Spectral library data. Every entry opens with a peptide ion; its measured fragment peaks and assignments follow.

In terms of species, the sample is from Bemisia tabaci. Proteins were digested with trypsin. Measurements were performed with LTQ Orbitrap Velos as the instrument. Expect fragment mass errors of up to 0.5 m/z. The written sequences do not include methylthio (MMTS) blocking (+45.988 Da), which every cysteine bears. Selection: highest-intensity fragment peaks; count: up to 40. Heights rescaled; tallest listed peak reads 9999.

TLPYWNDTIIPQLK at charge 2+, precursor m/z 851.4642
	Mz 485.42 Int 1894 = y4
	Mz 486.39 Int 180 = y4 13C
	Mz 598.42 Int 482 = y5
	Mz 643.32 Int 102
	Mz 676.27 Int 144
	Mz 696.63 Int 111
	Mz 711.54 Int 112
	Mz 735.68 Int 399
	Mz 744.52 Int 9999 = y12^2
	Mz 745.23 Int 113
	Mz 812.47 Int 149
	Mz 927.42 Int 132
	Mz 986.33 Int 107
	Mz 1003.35 Int 492
	Mz 1004.35 Int 142
	Mz 1041.46 Int 267 = y9
	Mz 1086.44 Int 152
	Mz 1104.55 Int 152 = b9
	Mz 1199.46 Int 598 = b10-18
	Mz 1200.47 Int 303
	Mz 1217.48 Int 671 = b10
	Mz 1218.52 Int 180 = b10 13C
	Mz 1227.54 Int 202 = y10
	Mz 1228.65 Int 118 = y10 13C
	Mz 1487.58 Int 258 = y12
	Mz 1488.61 Int 136 = y12 13C
Est. probability: 0.99

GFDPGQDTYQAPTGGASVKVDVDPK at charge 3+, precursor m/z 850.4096
	Mz 244.24 Int 201 = y2
	Mz 458.40 Int 171
	Mz 602.26 Int 201 = b6
	Mz 685.55 Int 511 = y14^2
	Mz 720.97 Int 561 = y15^2
	Mz 738.37 Int 463
	Mz 744.24 Int 9999 = y22^3
	Mz 745.15 Int 174
	Mz 776.32 Int 207
	Mz 777.14 Int 177
	Mz 782.57 Int 2556 = b16^2 or y23^3
	Mz 785.02 Int 365 = y16^2
	Mz 832.23 Int 245
	Mz 833.34 Int 248
	Mz 838.78 Int 170
	Mz 839.42 Int 226
	Mz 866.59 Int 190
	Mz 886.96 Int 276
	Mz 917.10 Int 566 = y18^2
	Mz 974.59 Int 992 = y19^2
	Mz 975.42 Int 292
	Mz 981.32 Int 209 = b9
	Mz 985.07 Int 183
	Mz 994.07 Int 2558
	Mz 994.82 Int 554
	Mz 1038.56 Int 263 = y20^2
	Mz 1046.51 Int 228 = b21^2
	Mz 1051.53 Int 498
	Mz 1052.46 Int 234
	Mz 1067.04 Int 208 = y21^2
	Mz 1109.26 Int 204 = b10
	Mz 1115.66 Int 1383 = y22^2
	Mz 1116.44 Int 292
	Mz 1126.32 Int 183
	Mz 1144.67 Int 287 = b23-18^2
	Mz 1145.36 Int 177
	Mz 1153.60 Int 2031 = b23^2
	Mz 1154.42 Int 660
	Mz 1173.07 Int 270 = y23^2
	Mz 1173.91 Int 171
Est. probability: 0.99

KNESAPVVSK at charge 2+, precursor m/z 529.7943
	Mz 216.09 Int 337 = y2-18
	Mz 226.13 Int 493 = b2-17
	Mz 234.16 Int 880 = y2
	Mz 243.10 Int 228 = b2
	Mz 244.12 Int 264
	Mz 333.53 Int 671
	Mz 354.47 Int 304
	Mz 355.50 Int 423
	Mz 372.36 Int 353
	Mz 383.52 Int 335
	Mz 387.95 Int 592
	Mz 401.46 Int 323
	Mz 402.58 Int 564
	Mz 445.36 Int 666
	Mz 466.03 Int 278
	Mz 495.26 Int 289
	Mz 501.88 Int 288
	Mz 511.31 Int 680 = y5-18
	Mz 512.36 Int 1676 = y5-17 or b5-18
	Mz 513.35 Int 572
	Mz 517.35 Int 426
	Mz 521.25 Int 9999
	Mz 600.34 Int 628 = y6
	Mz 646.35 Int 873
	Mz 658.31 Int 378
	Mz 687.35 Int 2001 = y7
	Mz 688.36 Int 630 = y7 13C
	Mz 726.29 Int 740 = b7
	Mz 727.39 Int 260 = b7 13C
	Mz 757.47 Int 250
	Mz 808.36 Int 319 = b8-17
	Mz 816.43 Int 1597 = y8
	Mz 817.45 Int 748 = y8 13C
	Mz 825.38 Int 1489 = b8
	Mz 826.45 Int 708 = b8 13C
	Mz 912.40 Int 969 = b9
	Mz 913.32 Int 517
	Mz 930.38 Int 6757 = y9
	Mz 931.40 Int 2418 = y9 13C
	Mz 941.39 Int 233
Est. probability: 0.99

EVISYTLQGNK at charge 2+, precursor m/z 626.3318
	Mz 201.21 Int 870 = a2
	Mz 229.11 Int 1072 = b2
	Mz 296.46 Int 823
	Mz 318.41 Int 2785
	Mz 324.42 Int 1603
	Mz 342.52 Int 1129
	Mz 393.48 Int 1182
	Mz 411.41 Int 1612
	Mz 429.35 Int 1588 = b4
	Mz 446.38 Int 2558 = y4
	Mz 512.24 Int 3776 = y9^2
	Mz 512.84 Int 1736
	Mz 556.20 Int 3955
	Mz 559.24 Int 2546 = y5
	Mz 574.10 Int 2429 = b5-18
	Mz 592.30 Int 1120 = b5
	Mz 600.48 Int 894
	Mz 608.52 Int 8788
	Mz 609.30 Int 1994
	Mz 616.38 Int 2019
	Mz 617.53 Int 3769 = p-18^2
	Mz 643.38 Int 2369 = y6-17
	Mz 657.30 Int 1132
	Mz 660.33 Int 7358 = y6
	Mz 661.32 Int 2250 = y6 13C
	Mz 675.23 Int 1769 = b6-18
	Mz 770.34 Int 2881
	Mz 771.40 Int 821
	Mz 788.42 Int 1311 = b7-18
	Mz 806.38 Int 1072 = b7
	Mz 823.36 Int 4758 = y7
	Mz 824.34 Int 1692 = y7 13C
	Mz 893.39 Int 1643 = y8-17
	Mz 910.33 Int 9999 = y8
	Mz 911.36 Int 3435 = y8 13C
	Mz 916.35 Int 935 = b8-18
	Mz 934.37 Int 1260 = b8
	Mz 1023.37 Int 4140 = y9
	Mz 1024.40 Int 1459 = y9 13C
	Mz 1106.39 Int 1582
Est. probability: 0.99

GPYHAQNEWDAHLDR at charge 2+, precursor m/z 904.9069
	Mz 403.40 Int 695
	Mz 455.43 Int 820
	Mz 526.18 Int 1858 = b5
	Mz 540.25 Int 1366 = y4
	Mz 611.30 Int 7089 = y5
	Mz 612.28 Int 1153 = y5 13C
	Mz 654.31 Int 1122 = b6
	Mz 726.35 Int 1969 = y6
	Mz 737.65 Int 1227
	Mz 738.34 Int 754
	Mz 746.51 Int 9999 = y12^2
	Mz 768.42 Int 783 = b7
	Mz 828.02 Int 2276 = y13^2
	Mz 874.64 Int 809
	Mz 880.33 Int 990 = b8-17
	Mz 886.35 Int 963
	Mz 887.55 Int 3401
	Mz 896.09 Int 5170 = p-18^2
	Mz 896.77 Int 779 = p-17^2
	Mz 897.37 Int 911 = b8
	Mz 912.39 Int 1667 = y7
	Mz 1038.66 Int 861
	Mz 1041.32 Int 1415 = y8
	Mz 1042.30 Int 800 = y8 13C
	Mz 1083.28 Int 1046 = b9
	Mz 1155.39 Int 2885 = y9
	Mz 1156.40 Int 969 = y9 13C
	Mz 1198.34 Int 3906 = b10
	Mz 1199.32 Int 1876 = b10 13C
	Mz 1266.40 Int 2215 = y10-17
	Mz 1267.41 Int 917 = y10-17 13C
	Mz 1269.33 Int 1073 = b11
	Mz 1283.40 Int 2739 = y10
	Mz 1284.40 Int 1183 = y10 13C
	Mz 1354.45 Int 3545 = y11
	Mz 1355.41 Int 2239 = y11 13C
	Mz 1406.33 Int 1060 = b12
	Mz 1491.50 Int 781
	Mz 1634.48 Int 2236 = b14
	Mz 1635.49 Int 1594 = b14 13C
Est. probability: 0.99